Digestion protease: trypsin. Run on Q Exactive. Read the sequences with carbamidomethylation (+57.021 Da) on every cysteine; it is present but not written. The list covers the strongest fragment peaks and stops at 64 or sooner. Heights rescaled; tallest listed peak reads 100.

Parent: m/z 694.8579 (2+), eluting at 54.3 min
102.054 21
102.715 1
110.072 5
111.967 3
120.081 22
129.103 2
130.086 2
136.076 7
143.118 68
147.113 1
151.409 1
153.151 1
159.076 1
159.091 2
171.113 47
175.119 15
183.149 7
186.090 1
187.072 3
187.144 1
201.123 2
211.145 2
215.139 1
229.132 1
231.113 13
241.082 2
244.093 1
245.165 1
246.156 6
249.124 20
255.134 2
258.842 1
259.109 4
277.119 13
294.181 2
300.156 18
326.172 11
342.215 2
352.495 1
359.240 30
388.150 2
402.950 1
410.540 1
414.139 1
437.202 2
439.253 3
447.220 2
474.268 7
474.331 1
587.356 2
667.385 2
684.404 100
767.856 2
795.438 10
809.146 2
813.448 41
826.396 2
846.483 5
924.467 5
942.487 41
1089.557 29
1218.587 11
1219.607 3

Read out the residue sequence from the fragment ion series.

Since the precursor at m/z 694.8579 has charge 2+, its neutral mass is 1387.701 Da.

y series, read from the C-terminus, starting from water plus a proton (19.018):
y1 175.119: +156.101 = R
y2 246.156: +71.037 = A
y3 359.240: +113.084 = L/I
y4 474.268: +115.028 = D
y5 587.356: +113.088 = L/I
y6 684.404: +97.048 = P
y7 813.448: +129.044 = E
y8 942.487: +129.039 = E
y9 1089.557: +147.070 = F
y10 1218.587: +129.030 = E
Last y -> MH+ (whole peptide): 170.12 = possibly A + V, or G + L/I (order not shown)

The b ladder begins at 1.007 (a proton) and is read from the N-terminus:
b2 171.113: +170.106 = possibly A + V, or G + L/I (order not shown)
b3 300.156: +129.043 = E
b4 447.220: +147.064 = F

From these steps alone: <170.106>EFEEPLDLAR. Mass does not tell L from I, so L stands for either.

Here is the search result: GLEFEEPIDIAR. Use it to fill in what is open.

The gap of 170.106 is GL, calculated 170.106.
Total: 1387.698 Da calculated, 1387.701 Da from the precursor.

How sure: confident
Explained peaks: 102.054 imm(E); 120.081 imm(F); 143.118 a2+; 171.113 b2+; 175.119 y1+; 183.149 int PI-CO; 211.145 int PI; 229.132 y2-NH3+; 246.156 y2+; 249.124 int EF-CO; 259.109 int EF-H2O; 277.119 int EF; 300.156 b3+; 326.172 int PID; 342.215 y3-NH3+; 359.240 y3+; 439.253 int PIDI; 447.220 b4+; 474.268 y4+; 587.356 y5+; 667.385 y6-NH3+; 684.404 y6+; 795.438 y7-H2O+; 813.448 y7+; 942.487 y8+; 1089.557 y9+; 1218.587 y10+